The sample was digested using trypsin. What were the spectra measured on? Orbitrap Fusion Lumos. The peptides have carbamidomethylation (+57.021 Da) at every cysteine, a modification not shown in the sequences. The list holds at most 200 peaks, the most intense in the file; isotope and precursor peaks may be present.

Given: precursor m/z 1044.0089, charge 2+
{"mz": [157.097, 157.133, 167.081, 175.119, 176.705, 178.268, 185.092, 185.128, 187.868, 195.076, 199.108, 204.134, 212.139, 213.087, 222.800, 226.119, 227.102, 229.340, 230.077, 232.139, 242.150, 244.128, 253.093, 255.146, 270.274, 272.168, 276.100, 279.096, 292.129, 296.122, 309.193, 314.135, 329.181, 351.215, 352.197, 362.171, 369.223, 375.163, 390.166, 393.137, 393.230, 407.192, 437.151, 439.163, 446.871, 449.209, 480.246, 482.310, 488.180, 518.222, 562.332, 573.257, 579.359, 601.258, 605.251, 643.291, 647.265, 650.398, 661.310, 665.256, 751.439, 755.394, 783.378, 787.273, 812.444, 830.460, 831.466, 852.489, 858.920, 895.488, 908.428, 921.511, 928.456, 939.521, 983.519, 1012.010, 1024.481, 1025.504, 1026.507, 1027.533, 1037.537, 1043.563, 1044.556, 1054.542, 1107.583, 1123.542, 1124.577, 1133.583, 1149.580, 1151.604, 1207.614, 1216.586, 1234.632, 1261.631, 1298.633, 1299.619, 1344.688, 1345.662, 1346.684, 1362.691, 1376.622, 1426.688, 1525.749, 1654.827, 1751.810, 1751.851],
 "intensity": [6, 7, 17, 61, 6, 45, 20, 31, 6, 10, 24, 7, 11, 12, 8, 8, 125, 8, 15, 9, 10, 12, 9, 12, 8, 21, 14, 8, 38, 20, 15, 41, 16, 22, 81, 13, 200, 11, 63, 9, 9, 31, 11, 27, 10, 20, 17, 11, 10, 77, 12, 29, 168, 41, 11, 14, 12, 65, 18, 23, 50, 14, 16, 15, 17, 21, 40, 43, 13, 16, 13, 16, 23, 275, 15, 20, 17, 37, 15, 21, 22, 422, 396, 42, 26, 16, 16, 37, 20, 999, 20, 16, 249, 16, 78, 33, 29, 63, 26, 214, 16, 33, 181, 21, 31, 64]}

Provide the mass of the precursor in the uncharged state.
Computed: 2086.003 Da. Method: (m/z − 1.00728) × 2.

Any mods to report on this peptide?
Yes. To report: oxidation on M8.

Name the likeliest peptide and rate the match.
LASPEYQM[Oxidation]PDSTTAPLPPR
Match confidence: 0.99

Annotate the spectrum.
y1: 175.119
y2: 272.168
y3: 369.223
y4: 482.310
y5: 579.359
y6: 650.398
y7: 751.439
y8: 852.489
y9: 939.521
y10: 1054.542
y11: 1151.604
y12: 1298.633
y13: 1426.688
y16^2+: 908.428
b2: 185.128
b6: 661.310
y2-NH3: 255.146
y3-H2O: 351.215
y3-NH3: 352.197
y5-NH3: 562.332
y9-H2O: 921.511
y10-NH3: 1037.537
y11-H2O: 1133.583
y12-CH4SO: 1234.632
y13-CH4SO: 1362.691
y14-CH4SO: 1525.749
y16-CH4SO: 1751.851
b5-H2O: 480.246
a2: 157.133
parent-CH4SO^2+: 1012.010
internal SP-CO: 157.097
internal SP-H2O: 167.081
internal SP: 185.092
internal PE-CO: 199.108
internal PD: 213.087
internal PE: 227.102
internal QM[Oxidation]: 276.100
internal YQ: 292.129
internal SPE-H2O: 296.122
internal SPE: 314.135
internal PEY: 390.166
internal YQM[Oxidation]: 439.163
internal QM[Oxidation]PD: 488.180
internal PEYQ: 518.222
internal PEYQM[Oxidation]: 665.256

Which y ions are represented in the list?
y1, y2, y3, y4, y5, y6, y7, y8, y9, y10, y11, y12, y13 and y16.

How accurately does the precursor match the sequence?
Calculated m/z: 1044.0093; error: -0.4 ppm.